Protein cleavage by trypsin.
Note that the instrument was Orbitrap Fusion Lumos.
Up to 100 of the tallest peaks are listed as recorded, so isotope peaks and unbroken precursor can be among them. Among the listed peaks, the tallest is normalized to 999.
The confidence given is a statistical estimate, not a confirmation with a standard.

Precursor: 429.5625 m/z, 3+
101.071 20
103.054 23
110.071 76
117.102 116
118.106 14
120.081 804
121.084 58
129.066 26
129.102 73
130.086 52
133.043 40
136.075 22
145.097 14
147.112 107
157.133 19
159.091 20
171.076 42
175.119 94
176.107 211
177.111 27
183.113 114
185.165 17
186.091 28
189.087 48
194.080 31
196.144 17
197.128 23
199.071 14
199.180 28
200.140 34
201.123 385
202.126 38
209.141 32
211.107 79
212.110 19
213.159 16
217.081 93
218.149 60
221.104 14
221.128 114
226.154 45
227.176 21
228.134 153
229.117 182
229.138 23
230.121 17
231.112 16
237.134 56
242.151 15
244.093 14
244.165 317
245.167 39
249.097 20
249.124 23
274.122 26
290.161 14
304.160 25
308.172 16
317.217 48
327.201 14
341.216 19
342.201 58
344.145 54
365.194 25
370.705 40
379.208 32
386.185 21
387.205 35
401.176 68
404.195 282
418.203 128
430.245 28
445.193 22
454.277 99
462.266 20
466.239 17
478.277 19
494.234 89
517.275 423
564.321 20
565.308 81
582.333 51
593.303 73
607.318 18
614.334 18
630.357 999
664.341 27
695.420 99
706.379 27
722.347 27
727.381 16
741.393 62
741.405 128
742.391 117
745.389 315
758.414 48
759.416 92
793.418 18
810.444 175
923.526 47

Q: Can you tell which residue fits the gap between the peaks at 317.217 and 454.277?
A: The gap comes to 137.060. The residue that fits is histidine (H), residue mass 137.059.

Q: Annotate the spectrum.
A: 147.112 y1 | 218.149 y2 | 317.217 y3 | 454.277 y4 | 582.333 y5 | 695.420 y6 | 810.444 y7 | 923.526 y8 | 462.266 y8²⁺ | 249.124 b2 | 129.102 y1-H2O | 130.086 y1-NH3 | 200.140 y2-H2O | 201.123 y2-NH3 | 565.308 y5-NH3 | 793.418 y7-NH3 | 231.112 b2-H2O | 221.128 a2 | 308.172 HVA internal | 342.201 LDL internal | 344.145 DLD internal | 365.194 QHV internal | 379.208 LQH internal | 445.193 TDLD internal | 478.277 LQHV internal | 494.234 DLQH internal | 101.071 imm(Q) | 110.071 imm(H) | 120.081 imm(F) | 121.084 imm(F)+i | 202.126 y2-NH3+i

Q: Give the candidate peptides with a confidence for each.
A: {"FTDLDLQHVAK": "99%"}